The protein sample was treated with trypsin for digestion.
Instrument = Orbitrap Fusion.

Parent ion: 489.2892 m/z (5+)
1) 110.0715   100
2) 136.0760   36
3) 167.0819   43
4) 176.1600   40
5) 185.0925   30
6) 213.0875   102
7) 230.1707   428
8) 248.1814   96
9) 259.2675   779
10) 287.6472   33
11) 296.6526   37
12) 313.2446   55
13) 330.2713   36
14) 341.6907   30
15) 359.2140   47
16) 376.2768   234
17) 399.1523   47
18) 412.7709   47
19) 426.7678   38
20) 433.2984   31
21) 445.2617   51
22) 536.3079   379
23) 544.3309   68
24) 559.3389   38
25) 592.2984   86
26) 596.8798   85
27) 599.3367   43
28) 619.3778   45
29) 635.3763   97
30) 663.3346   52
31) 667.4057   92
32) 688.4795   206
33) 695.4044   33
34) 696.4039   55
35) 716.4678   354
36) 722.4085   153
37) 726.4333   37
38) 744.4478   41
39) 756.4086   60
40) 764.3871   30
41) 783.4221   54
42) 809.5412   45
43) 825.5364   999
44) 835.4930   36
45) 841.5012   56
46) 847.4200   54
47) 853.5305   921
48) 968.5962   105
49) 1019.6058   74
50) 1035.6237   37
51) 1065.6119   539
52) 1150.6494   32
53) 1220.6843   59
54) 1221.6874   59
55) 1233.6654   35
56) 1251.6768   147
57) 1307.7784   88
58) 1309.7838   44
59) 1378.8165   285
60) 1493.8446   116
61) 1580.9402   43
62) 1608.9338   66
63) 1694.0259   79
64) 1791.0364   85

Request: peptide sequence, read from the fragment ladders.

Charge 5+ and m/z 489.2892 put the neutral mass of the precursor at 2441.410 Da.

y series | from C-terminus | start H2O + H+ (19.018):
y1 376.2768: +357.2590 = K(+229.16)
y2 536.3079: +160.0311 = C(+57.02)
y3 635.3763: +99.0684 = V
y4 722.4085: +87.0322 = S
y5 835.4930: +113.0845 = L/I
y7 1307.7784: +472.2854 = tentatively D + K(+229.16), order unknown
y8 1378.8165: +71.0381 = A
Between the last y ion and the whole peptide (MH+): 1063.60 = a gap, not read here

b ladder, starting at 1.007 for a proton, read from the N-terminus:
b1 359.2140: +358.2067 = E with the terminal +229.16
b2 716.4678: +357.2538 = K(+229.16)
b3 853.5305: +137.0627 = H

Between the cleavages of b 853.5305 and y 1378.8165, by the precursor mass: 211.08 = tentatively N + P, order unknown

Sequence with mass gaps: [TMT6plex]-EK[TMT6plex]H[211.08]A[472.2854]LSVC[Carbamidomethyl]K[TMT6plex]. Each L may be isoleucine.

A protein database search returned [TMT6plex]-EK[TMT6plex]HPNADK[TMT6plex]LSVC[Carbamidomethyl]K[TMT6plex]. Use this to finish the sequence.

211.08: PN, 211.096 by calculation
472.2854: DK[TMT6plex], 472.285 by calculation
The peptide's calculated mass is 2441.424 Da.

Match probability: 90%
Ion assignments:
825.5364  a3
853.5305  b3
230.1707  whole tag
536.3079  y2
716.4678  b2
1378.8165  y8
376.2768  y1
688.4795  a2
722.4085  y4
110.0715  immonium H
635.3763  y3
1307.7784  y7
596.8798  y6++
1791.0364  b10-NH3
544.3309  internal-ADK[TMT6plex]
359.2140  b1
835.4930  y5
1233.6654  b7-NH3